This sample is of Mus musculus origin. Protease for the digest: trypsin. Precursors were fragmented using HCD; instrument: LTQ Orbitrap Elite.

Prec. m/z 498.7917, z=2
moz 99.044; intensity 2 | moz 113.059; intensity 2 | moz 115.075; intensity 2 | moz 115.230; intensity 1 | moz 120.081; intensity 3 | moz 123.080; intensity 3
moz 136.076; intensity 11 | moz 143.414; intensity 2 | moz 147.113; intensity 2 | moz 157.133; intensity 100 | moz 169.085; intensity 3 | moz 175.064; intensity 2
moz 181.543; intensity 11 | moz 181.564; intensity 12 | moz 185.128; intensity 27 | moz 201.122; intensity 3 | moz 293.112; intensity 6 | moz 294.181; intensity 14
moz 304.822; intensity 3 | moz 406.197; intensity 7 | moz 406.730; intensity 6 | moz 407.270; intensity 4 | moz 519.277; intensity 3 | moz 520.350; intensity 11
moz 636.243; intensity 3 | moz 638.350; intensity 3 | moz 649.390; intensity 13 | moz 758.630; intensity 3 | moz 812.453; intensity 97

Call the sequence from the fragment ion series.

The precursor, m/z 498.7917 with charge state 2+, has neutral mass 995.569 Da.

For the y series, read from the C-terminus and start from water plus a proton (19.018):
y1 147.113: +128.095 = K
y2 294.181: +147.068 = F
y3 407.270: +113.089 = L/I
y4 520.350: +113.080 = L/I
y5 649.390: +129.040 = E
y6 812.453: +163.063 = Y
What remains between the final y ion and the whole peptide (MH+)? 184.12 = maybe A + L/I; order not shown

That gives <184.12>YELLFK; these steps do not settle the rest. Each L may be isoleucine.

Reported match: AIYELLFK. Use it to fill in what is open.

184.12 Da is AI, whose residues add up to 184.121.
The peptide's calculated mass is 995.569 Da.

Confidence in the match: almost certain
Assignments: y1 = 147.113; y2 = 294.181; y3 = 407.270; y4 = 520.350; y5 = 649.390; y6 = 812.453; y6^2+ = 406.730; b2 = 185.128; a2 = 157.133; internal-YE = 293.112; internal-IYE = 406.197; immonium F = 120.081; immonium Y = 136.076